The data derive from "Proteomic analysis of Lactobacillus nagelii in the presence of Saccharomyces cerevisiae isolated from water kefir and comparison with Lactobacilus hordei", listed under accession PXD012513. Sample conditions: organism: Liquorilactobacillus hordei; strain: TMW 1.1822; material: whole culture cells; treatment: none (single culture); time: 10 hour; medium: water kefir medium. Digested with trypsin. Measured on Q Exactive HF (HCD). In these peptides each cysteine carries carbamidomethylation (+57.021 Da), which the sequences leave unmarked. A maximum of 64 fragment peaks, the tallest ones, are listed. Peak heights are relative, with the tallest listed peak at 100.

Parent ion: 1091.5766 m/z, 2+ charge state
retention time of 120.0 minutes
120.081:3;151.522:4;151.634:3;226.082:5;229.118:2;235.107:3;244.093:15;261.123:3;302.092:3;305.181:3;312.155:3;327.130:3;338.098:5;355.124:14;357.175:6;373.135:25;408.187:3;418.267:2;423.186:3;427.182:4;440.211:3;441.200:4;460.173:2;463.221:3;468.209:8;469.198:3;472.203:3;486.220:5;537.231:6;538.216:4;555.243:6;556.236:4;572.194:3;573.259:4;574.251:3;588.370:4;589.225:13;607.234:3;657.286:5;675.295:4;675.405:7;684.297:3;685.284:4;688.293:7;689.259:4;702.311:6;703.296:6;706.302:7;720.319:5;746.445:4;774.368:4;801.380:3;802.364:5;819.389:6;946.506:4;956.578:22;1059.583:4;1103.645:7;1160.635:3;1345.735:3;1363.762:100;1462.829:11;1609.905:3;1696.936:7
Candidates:
- ENEISFVPYFPLASGLLTGK (almost certain)
Molecular formula: C103H156N22O30
Calculated mass: 2181.1358 Da
Precursor error: +1.3 ppm
Share of listed intensity explained: 69%
Cleavages seen: 13 of 19
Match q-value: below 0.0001
Protein match: Oxidoreductase (BSQ49_00865, A0A3Q8CJH6)
Protein positions: 195-214
Fragment assignments:
305.181	y3
418.267	y4
588.370	y6
675.405	y7
746.445	y8
956.578	y10
1103.645	y11
1363.762	y13
1462.829	y14
1609.905	y15
1696.936	y16
244.093	b2
373.135	b3
486.220	b4
720.319	b6
819.389	b7
226.082	b2-H2O
355.124	b3-H2O
468.209	b4-H2O
469.198	b4-NH3
555.243	b5-H2O
702.311	b6-H2O
703.296	b6-NH3
801.380	b7-H2O
802.364	b7-NH3
235.107	internal SF
261.123	internal PY
357.175	internal NEI
120.081	imm F